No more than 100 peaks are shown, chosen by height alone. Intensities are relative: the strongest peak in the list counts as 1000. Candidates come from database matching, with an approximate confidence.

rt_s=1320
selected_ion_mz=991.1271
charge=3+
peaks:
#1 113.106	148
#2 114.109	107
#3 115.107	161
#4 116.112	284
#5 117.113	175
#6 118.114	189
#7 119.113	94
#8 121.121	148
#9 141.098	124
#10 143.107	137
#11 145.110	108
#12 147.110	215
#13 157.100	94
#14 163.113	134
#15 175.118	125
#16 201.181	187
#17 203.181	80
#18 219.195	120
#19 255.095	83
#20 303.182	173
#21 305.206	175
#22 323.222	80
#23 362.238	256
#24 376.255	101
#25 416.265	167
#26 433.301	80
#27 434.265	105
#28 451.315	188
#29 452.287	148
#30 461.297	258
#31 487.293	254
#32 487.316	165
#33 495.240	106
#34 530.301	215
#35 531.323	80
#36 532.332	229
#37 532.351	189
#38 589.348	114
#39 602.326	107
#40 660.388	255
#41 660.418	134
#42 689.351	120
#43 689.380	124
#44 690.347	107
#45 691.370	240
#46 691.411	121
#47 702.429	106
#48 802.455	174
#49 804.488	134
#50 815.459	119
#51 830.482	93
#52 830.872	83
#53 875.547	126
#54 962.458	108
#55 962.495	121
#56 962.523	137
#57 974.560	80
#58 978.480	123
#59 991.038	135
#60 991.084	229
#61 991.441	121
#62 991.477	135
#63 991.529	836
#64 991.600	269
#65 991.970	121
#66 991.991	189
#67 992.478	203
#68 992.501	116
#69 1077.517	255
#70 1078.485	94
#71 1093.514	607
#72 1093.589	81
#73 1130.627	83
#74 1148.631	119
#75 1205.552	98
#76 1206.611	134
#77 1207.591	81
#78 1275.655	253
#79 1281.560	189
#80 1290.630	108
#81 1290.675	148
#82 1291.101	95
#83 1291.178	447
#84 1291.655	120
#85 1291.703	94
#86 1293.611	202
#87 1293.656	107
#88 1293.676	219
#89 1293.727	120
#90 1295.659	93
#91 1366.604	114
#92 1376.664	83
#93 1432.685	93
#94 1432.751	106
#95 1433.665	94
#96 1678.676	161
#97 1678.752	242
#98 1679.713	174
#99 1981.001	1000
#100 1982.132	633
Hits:
- [+304.2054]-GVAQC[+57.0215]TGDLSPSEC[+57.0215]QDC[+57.0215]LSDAIQR (very high)
PTMs: an iTRAQ 8-plex tag on the N-terminus, carbamidomethylation on C5, carbamidomethylation on C14 and carbamidomethylation on C17
Chemical formula: C111[13C]7H195N36[15N]O46S3
Bonds covered: 18 of 23
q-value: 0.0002
Measured neutral mass: 2970.359 Da
Stretches of unproven order: C5-G7, P11-C14
Interpreted peaks: 113.106: tag reporter, 114.109: tag reporter, 115.107: tag reporter, 116.112: tag reporter, 117.113: tag reporter, 118.114: tag reporter, 119.113: tag reporter, 121.121: tag reporter, 175.118: y1, 303.182: y2, 362.238: b1, 416.265: y3, 433.301: a2, 461.297: b2, 487.293: y4, 532.332: b3, 602.326: y5, 660.388: b4, 689.351: y6, 802.455: y7, 830.872: y14-H2O²⁺, 962.458: y8, 978.480: b7, 1077.517: y9, 1093.514: b8, 1205.552: y10, 1206.611: b9, 1293.656: b10

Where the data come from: organism=Arachis hypogaea. Sample details: run type: fraction series; material: shell; extract: high-pH reversed-phase peptide fraction; itraq channels: mixed treatment conditions. Proteolytic enzyme: trypsin. What were the spectra measured on? TripleTOF 5600.